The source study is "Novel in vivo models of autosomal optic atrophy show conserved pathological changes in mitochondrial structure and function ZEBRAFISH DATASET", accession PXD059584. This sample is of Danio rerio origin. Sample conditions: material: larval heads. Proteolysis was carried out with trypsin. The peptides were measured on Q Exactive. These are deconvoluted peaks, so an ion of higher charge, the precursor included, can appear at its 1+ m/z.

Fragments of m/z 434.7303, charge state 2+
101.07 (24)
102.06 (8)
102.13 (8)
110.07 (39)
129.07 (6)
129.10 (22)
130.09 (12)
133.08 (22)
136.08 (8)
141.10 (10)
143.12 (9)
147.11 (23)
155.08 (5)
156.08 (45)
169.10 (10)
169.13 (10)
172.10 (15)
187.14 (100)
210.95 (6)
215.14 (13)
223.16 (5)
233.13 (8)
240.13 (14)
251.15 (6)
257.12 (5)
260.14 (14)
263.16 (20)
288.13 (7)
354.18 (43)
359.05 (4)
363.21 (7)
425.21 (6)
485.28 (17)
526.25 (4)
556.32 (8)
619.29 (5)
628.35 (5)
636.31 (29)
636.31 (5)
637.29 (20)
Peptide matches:
1. TLQTAPTH | very strong, 99%
Calculated mass: 867.4450 Da | Precursor mass error: +1.2 ppm | Intensity explained: 56% | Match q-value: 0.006 | Protein: Myg1 exonuclease (myg1, A0A140LG01) | Location: 374-381 | Organism: Danio rerio | Order not shown by the fragments: T1-L2
Marked peaks: 156.08: y1+ +H, 257.12: y2+ +T, 354.18: y3+ +P, 425.21: y4+ +A, 526.25: y5+ +T, 215.14: b2+ +TL, 636.31: y6-H2O+, 637.29: y6-NH3+, 187.14: a2+, 141.10: internal-AP-CO, 169.10: internal-AP, 101.07: immonium Q, 110.07: immonium H